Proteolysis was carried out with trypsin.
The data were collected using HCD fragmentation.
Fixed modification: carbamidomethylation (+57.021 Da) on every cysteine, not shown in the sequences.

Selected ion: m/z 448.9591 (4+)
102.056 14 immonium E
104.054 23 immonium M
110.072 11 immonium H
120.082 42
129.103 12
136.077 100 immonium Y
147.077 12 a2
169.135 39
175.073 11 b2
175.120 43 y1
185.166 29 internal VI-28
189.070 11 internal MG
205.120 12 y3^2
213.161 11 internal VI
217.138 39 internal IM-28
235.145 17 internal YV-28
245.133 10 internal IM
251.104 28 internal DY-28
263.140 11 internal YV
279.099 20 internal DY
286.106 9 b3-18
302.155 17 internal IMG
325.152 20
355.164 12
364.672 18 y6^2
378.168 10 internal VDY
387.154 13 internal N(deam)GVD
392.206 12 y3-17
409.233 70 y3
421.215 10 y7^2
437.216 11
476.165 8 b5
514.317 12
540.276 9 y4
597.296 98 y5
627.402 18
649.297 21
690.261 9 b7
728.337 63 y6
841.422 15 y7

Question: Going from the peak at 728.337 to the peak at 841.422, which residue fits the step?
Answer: That is a gap of 113.085, so it matches leucine or isoleucine (L/I) (residue mass 113.084).

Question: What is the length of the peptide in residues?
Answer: Number of residues: 16.

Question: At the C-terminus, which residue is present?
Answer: Arginine, i.e. R.

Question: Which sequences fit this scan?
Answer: SSEN(deam)GVDYVIMGMPHR
P(correct): 0.99
Next best: none

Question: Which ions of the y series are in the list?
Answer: y1, y3, y4, y5, y6 and y7.

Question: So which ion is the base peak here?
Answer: The signal at m/z 136.077 corresponds to immonium Y, namely the immonium ion of tyrosine.